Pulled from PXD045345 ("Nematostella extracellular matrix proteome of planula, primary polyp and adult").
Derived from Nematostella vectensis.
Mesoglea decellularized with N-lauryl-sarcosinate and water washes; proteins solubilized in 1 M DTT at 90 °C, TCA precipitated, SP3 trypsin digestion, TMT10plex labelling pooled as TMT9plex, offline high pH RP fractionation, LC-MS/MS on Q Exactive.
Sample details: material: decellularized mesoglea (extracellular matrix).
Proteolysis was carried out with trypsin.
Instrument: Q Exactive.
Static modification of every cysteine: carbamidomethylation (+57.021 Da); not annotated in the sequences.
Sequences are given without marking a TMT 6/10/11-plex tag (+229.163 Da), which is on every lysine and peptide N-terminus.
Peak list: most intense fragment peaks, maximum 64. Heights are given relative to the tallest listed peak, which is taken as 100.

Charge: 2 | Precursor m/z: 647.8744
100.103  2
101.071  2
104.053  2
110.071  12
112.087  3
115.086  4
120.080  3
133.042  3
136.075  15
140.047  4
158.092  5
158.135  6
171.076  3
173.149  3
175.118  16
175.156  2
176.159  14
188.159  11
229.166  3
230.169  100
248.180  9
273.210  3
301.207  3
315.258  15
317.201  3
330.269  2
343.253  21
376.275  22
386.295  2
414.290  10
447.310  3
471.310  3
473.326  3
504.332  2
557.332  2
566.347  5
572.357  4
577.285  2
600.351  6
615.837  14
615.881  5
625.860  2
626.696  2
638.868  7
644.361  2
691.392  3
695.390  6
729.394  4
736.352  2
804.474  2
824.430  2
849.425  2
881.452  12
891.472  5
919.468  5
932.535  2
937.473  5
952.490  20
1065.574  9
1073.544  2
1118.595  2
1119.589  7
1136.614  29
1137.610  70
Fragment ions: {"whole tag": 230.169, "y(1)": 376.275, "b(1)": 343.253, "y(6)": 952.490, "a(1)": 315.258, "y(5)": 881.452, "b(2)": 414.290, "prec-H2O^2+": 638.868, "y(3)": 695.390, "b(4)": 600.351, "y(2)": 566.347, "b(6)": 919.468, "a(6)": 891.472, "b(5)": 729.394, "a(4)": 572.357, "b(3)": 471.310, "y(4)": 824.430, "a(2)": 386.295}
Peptide call: LAGEEW(kyn)K
How sure: 90%
Other contenders: nothing close
PTMs: oxidation to kynurenine on W6
Formula: C53[13C]8H97N11[15N]2O17
Calculated monoisotopic mass: 1293.7334 Da
Matched intensity: 45%
Cleavages seen: 6 of 6
Species: Nematostella vectensis
Observed mass: 1293.734 Da